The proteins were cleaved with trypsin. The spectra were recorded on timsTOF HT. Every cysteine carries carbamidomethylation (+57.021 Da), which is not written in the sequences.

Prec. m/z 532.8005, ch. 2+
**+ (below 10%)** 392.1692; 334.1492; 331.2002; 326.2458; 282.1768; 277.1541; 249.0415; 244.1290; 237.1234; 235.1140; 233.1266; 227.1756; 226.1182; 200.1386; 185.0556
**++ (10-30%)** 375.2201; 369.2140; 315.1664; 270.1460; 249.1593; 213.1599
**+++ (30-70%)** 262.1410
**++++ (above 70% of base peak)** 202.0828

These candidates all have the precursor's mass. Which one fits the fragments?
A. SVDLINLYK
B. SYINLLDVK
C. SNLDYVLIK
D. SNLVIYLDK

D.

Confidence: 90%
Labelled peaks: 185.0556 b2-NH3; 202.0828 b2; 213.1599 internal LV; 244.1290 y2-H2O; 249.1593 internal IY-CO; 262.1410 y2; 277.1541 internal IY; 315.1664 b3; 326.2458 internal LVI; 375.2201 y3